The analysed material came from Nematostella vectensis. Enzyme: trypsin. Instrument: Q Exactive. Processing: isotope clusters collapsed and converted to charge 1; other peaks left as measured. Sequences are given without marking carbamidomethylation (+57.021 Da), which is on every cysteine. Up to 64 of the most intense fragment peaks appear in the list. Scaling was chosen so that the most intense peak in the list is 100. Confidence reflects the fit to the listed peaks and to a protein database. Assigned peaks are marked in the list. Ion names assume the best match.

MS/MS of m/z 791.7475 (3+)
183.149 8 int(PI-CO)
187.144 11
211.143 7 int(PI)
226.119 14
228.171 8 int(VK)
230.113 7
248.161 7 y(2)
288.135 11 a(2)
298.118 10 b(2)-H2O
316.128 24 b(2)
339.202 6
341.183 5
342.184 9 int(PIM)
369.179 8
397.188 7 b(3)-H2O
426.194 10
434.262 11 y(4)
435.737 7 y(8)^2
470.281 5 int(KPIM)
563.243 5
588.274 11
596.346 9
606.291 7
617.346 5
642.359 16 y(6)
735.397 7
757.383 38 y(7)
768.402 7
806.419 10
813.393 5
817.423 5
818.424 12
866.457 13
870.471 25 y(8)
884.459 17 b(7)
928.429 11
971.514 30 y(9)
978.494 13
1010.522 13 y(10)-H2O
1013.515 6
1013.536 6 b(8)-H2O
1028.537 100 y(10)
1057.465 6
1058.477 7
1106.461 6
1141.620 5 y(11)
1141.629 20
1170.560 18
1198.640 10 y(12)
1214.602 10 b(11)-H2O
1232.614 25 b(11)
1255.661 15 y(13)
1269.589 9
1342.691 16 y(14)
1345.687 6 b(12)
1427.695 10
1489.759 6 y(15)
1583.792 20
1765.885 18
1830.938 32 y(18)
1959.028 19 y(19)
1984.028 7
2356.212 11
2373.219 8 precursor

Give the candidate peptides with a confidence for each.
EWVKPIMFSGGLGTIDAHSVTK
Probability correct: 0.99